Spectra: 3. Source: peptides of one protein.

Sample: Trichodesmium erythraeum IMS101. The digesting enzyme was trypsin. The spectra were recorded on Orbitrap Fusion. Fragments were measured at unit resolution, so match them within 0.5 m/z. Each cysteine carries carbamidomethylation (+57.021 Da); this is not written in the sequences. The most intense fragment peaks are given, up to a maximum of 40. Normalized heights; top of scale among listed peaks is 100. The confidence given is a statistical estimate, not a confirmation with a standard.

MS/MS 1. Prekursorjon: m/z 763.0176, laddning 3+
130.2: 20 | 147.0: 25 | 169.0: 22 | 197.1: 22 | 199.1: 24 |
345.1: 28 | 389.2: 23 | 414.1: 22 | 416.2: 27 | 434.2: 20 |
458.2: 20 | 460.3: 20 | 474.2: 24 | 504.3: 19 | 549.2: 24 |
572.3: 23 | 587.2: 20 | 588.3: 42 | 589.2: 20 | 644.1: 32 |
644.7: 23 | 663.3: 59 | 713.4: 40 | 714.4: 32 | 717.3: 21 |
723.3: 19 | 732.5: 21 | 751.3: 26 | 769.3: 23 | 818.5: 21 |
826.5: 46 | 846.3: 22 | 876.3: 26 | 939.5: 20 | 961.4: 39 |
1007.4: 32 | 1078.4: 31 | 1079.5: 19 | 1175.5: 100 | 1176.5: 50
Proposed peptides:
* AM(+15.99)FNDGVLTFPAMNVNDADTK | 99%
Fragment ions:
- y11, 1175.5
- y6, 663.3
- y11 M+1, 1176.5
- y11²⁺, 588.3
- y18²⁺, 961.4
- y9, 1007.4
- y10, 1078.4
- y3-H2O, 345.1
- y4-H2O, 416.2
- y8, 876.3
- b7, 751.3
- y1, 147.0
- y5, 549.2
- y14²⁺, 769.3
- b8-H2O, 846.3
- y15²⁺, 818.5
- y4, 434.2
- y10 M+1, 1079.5
- a7, 723.3
- y9²⁺, 504.3

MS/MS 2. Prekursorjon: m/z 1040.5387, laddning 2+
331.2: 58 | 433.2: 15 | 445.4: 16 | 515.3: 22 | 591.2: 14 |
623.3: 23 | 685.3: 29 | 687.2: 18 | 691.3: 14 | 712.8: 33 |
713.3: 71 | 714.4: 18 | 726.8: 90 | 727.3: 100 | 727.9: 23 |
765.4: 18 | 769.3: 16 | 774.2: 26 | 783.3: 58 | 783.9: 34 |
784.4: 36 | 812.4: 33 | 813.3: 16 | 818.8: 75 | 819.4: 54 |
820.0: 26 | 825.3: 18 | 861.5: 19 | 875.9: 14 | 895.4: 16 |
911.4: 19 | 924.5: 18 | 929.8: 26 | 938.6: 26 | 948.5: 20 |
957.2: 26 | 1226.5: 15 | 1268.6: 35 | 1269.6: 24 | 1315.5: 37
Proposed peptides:
* LAACCHVTTETAHLAIALK | 99%
Fragment ions:
- b13²⁺, 727.3
- b15²⁺, 818.8
- b6, 713.3
- y3, 331.2
- b14²⁺, 783.3
- b12, 1315.5
- y12, 1268.6
- b7, 812.4
- a6, 685.3
- y12 M+1, 1269.6
- y5, 515.3
- y17²⁺, 948.5
- y7, 765.4
- b6 M+1, 714.4
- b8-H2O, 895.4
- b7 M+1, 813.3
- b11-H2O, 1226.5

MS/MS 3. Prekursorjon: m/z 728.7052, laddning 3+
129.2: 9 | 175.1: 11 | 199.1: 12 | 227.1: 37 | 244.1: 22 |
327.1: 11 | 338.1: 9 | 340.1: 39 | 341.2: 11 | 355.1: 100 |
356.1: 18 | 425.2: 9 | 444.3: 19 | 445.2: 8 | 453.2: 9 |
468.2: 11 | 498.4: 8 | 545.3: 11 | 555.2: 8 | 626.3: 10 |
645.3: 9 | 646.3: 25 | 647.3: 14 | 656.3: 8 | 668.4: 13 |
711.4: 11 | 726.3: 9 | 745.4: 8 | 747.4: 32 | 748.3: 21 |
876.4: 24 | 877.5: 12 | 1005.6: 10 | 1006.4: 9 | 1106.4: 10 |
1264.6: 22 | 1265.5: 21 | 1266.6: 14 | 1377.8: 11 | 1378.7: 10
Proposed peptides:
* (-17.03)-QDQLPELIGTTEETTTGIVR | 99%
Fragment ions:
- b3, 355.1
- b2, 227.1
- y7, 747.4
- y6, 646.3
- y8, 876.4
- y12, 1264.6
- y12 M+1, 1265.5
- y4, 444.3
- b3 M+1, 356.1
- y6 M+1, 647.3
- a2, 199.1
- y8 M+1, 877.5
- a3, 327.1
- y13, 1377.8
- y1, 175.1
- y5, 545.3
- b4, 468.2
- y10, 1106.4
- y13 M+1, 1378.7
- y9 or b19²⁺, 1005.6
- b3-NH3, 338.1

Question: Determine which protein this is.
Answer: Adenosylhomocysteinase (ahcY, Q111K6).

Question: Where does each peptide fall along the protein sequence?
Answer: LAACCHVTTETAHLAIALK (53-71), QDQLPELIGTTEETTTGIVR (145-164), AMFNDGVLTFPAMNVNDADTK (167-187).

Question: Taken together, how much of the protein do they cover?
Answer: Out of 425 residues, 60; that is 14%.